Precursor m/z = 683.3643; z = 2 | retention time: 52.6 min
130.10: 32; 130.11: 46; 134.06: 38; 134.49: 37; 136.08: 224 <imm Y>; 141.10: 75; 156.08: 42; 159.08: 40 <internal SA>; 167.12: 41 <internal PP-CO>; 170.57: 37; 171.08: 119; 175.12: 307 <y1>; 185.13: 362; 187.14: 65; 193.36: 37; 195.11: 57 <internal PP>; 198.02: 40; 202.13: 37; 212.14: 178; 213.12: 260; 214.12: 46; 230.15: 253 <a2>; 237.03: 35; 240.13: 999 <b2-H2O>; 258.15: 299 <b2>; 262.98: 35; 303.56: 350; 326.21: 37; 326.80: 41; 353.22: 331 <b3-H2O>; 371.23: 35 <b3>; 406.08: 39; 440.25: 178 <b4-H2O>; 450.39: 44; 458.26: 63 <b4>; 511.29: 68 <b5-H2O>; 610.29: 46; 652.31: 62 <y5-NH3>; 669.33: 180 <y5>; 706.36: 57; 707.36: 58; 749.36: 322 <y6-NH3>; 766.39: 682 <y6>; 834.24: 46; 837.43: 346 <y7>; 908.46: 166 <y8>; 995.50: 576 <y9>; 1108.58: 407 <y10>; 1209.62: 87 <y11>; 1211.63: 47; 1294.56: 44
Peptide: (cam)-VTLSAAPPSYFR - 0.85
Precursor mass error: +3.8 ppm
Organism: Equus caballus
Neutral mass: 1364.714 Da

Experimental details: The analysed material came from Equus caballus. Label-free proteomics of equine cheek tooth dentin to find protein changes with ageing and with dental disease (apical infection). Teeth came from three groups of five horses: mature adult, old (healthy, age-matched control for disease) and diseased; this dataset is the dentin part of a four-tissue study. The sample: material: dentin. The proteins underwent trypsin digestion. These spectra were measured on Q Exactive HF.